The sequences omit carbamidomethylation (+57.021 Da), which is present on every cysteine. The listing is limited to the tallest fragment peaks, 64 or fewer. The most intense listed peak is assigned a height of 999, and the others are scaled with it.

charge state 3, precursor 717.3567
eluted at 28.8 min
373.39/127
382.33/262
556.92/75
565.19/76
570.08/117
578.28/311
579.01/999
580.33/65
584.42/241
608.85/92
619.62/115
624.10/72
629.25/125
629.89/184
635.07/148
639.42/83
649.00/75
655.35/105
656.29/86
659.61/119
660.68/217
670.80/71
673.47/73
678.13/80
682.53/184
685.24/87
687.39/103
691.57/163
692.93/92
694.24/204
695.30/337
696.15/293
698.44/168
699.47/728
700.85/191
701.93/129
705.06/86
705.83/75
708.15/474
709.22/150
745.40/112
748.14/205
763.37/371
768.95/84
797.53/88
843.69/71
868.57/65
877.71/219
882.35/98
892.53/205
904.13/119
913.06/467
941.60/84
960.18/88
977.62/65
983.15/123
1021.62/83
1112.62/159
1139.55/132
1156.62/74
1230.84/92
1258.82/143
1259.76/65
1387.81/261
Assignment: DN(-nh3)IACVILTFKEPFGTEGR
Probability: 70%
Runners-up: something unlisted (30%)
Neutral mass: 2149.048 Da
Labelled peaks: 763.37 y7, 382.33 y7^2, 892.53 y8, 584.42 y10^2, 635.07 y11^2, 691.57 y12^2, 748.14 y13^2, 797.53 y14^2, 877.71 y15^2, 913.06 y16^2, 882.35 b8, 1258.82 b11, 629.89 b11^2, 1387.81 b12, 960.18 b17^2, 745.40 y7-18, 868.57 y15-18^2, 639.42 b6-17, 1112.62 b10-18, 556.92 b10-18^2, 1259.76 b11+i

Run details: In terms of species, the sample is from Homo sapiens. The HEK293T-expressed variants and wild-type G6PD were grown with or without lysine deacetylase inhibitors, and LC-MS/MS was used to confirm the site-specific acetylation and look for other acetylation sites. Sample details: strain: HEK293T; material: Flag-immunopurified G6PD from cells; genotype: G6PD site-specific acetyl-lysine K89; extract: in-gel trypsin digest of G6PD band. The digesting enzyme was trypsin. Run on LTQ Orbitrap, fragmented with CID. Fragments were measured at unit resolution, so match them within 0.5 m/z.